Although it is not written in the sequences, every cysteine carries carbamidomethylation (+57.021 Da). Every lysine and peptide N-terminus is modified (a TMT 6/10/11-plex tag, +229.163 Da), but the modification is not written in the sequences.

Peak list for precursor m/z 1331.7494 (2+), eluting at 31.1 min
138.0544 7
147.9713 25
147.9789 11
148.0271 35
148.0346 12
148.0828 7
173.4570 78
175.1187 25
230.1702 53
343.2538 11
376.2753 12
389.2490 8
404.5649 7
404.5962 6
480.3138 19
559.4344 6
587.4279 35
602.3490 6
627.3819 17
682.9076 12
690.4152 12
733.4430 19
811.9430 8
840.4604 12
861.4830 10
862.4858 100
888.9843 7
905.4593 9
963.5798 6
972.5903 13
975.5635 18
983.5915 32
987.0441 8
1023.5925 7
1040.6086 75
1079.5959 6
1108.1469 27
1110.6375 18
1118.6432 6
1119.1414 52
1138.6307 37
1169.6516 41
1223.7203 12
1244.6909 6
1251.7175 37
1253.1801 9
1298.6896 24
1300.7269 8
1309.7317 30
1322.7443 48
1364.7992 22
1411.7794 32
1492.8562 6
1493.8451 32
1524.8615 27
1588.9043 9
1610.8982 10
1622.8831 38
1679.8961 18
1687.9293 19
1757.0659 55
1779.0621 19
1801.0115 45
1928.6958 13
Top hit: KCDLYLLEEGPPVTTVLTR, very high
Modified residues: only the fixed ones
Molecular formula: C114[13C]8H202N26[15N]2O35S
Monoisotopic mass: 2661.4817 Da
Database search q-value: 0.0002
Source protein: Pyruvate dehydrogenase E1 component subunit alpha, testis-specific form, mitochondrial (PDHA2, P29803)
Order not fixed by the main ion series: C2-D3, P12-V13, T14-V16, L17-T18
Marked peaks: 175.1187 = y1, 230.1702 = tag ion, 389.2490 = y3, 559.4344 = a1, 587.4279 = b1, 690.4152 = y6, 811.9430 = b9++, 840.4604 = b10++, 862.4858 = b3, 888.9843 = b11++, 975.5635 = b4, 983.5915 = y9, 987.0441 = b13++, 1040.6086 = y10, 1110.6375 = a5, 1138.6307 = b5, 1169.6516 = y11, 1223.7203 = a6, 1244.6909 = b18++, 1251.7175 = b6, 1298.6896 = y12, 1322.7443 = p-H2O++, 1364.7992 = b7, 1411.7794 = y13, 1493.8451 = b8, 1524.8615 = y14, 1622.8831 = b9, 1679.8961 = b10, 1687.9293 = y15, 1801.0115 = y16

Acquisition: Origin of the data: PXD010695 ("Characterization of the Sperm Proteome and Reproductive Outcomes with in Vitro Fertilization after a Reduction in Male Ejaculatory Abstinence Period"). Taxon: Homo sapiens. Recorded for this sample: material: sperm from semen; clinical group: normal. The protein sample was treated with trypsin for digestion. The spectra come from Orbitrap Fusion, and fragmentation was by HCD.